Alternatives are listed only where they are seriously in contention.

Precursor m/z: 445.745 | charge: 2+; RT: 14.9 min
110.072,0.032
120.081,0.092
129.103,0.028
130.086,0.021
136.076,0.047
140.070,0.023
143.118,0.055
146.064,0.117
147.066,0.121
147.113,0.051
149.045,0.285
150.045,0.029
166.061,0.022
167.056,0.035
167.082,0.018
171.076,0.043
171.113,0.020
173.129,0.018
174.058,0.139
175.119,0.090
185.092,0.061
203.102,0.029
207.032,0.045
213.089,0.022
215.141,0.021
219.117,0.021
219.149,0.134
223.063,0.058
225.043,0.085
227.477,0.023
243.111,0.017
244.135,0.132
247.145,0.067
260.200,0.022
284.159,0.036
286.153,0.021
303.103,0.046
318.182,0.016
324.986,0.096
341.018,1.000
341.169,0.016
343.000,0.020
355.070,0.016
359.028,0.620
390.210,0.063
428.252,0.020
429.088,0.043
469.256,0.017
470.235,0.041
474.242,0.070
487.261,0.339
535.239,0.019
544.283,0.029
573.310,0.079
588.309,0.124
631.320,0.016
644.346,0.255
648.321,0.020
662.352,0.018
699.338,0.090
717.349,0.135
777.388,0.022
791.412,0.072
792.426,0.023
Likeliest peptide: VFAVNQGR
Certainty: secure
Formula: C39H63N13O11 | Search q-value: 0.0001 | Protein: Fibronectin (FN1, P07589) | Protein positions: 978-985 | Neutral mass: 889.475 Da | Order taken from the database: N5-G7
Annotation: 120.081 is F immonium, 175.119 is y1, 219.149 is a2, 247.145 is b2, 318.182 is b3, 474.242 is y4, 573.310 is y5, 644.346 is y6, 699.338 is b7-17, 791.412 is y7

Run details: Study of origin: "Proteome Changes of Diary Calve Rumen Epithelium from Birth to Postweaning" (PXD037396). The sample analysed here came from Bos taurus. Rumen epithelium ground in liquid nitrogen, lysed in urea buffer, reduced, alkylated, acetone precipitated, trypsin digested and C18 desalted. Label-free nanoLC-MS/MS on a C18 column with a Q Exactive HF, data-dependent top-40 HCD. Sample conditions: strain: Holstein; material: rumen epithelium. Digestion protease: trypsin. Spectra were acquired by HCD fragmentation; the instrument was Q Exactive HF.